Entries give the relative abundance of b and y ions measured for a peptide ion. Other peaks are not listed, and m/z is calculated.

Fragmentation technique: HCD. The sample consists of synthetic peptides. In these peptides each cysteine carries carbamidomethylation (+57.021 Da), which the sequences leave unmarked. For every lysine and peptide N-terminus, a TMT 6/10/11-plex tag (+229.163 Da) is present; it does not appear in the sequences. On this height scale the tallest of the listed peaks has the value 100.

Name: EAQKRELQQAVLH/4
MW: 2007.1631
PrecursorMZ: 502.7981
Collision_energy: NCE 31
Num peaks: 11
156.077 85 y1
269.161 12 y2
458.287 1 b4++
481.289 7 b8+++
523.975 21 b9+++
547.654 69 b10+++
580.677 100 b11+++
618.372 70 b12+++
785.459 4 b9++
820.978 15 b10++
870.512 14 b11++

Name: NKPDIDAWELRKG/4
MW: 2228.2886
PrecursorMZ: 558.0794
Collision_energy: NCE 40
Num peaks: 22
295.203 3 y3++
344.213 16 b1
351.239 29 b2++
351.745 89 y4++
416.266 3 y5++
433.297 26 y2
457.279 90 b4++
509.306 4 y6++
513.821 7 b5++
544.824 87 y7++
571.335 100 b6++
602.338 9 y8++
606.853 44 b7++
629.368 7 y12+++
658.880 29 y9++
699.893 15 b8++
716.393 3 y10++
764.414 17 b9++
764.920 32 y11++
1088.641 3 y7
1141.662 3 b6
1528.832 3 y11

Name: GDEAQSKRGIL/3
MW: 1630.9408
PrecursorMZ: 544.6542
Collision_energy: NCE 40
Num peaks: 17
132.102 14 y1
245.186 4 y2
287.192 8 b1
402.219 89 b2
408.287 5 y5++
451.803 6 y6++
458.309 8 y4
515.832 4 y7++
531.261 100 b3
551.351 50 y8++
587.827 32 b7++
602.298 53 b4
615.872 72 y9++
665.878 2 b8++
673.385 18 y10++
817.389 4 b6
902.598 4 y6

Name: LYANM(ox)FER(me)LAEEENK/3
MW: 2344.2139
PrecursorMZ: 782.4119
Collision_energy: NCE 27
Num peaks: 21
343.254 100 b1
376.276 43 y1
490.319 71 y2
506.318 39 b2
577.355 13 b3
616.346 98 y8++
619.361 53 y3
642.834 39 b8++
691.398 20 b4
699.376 15 b9++
734.895 18 b10++
748.404 72 y4
799.416 71 b11++
863.937 39 b12++
877.446 38 y5
920.459 24 y13++
928.458 41 b13++
948.484 38 y6
1001.991 75 y14++
1061.568 22 y7
1114.544 28 b7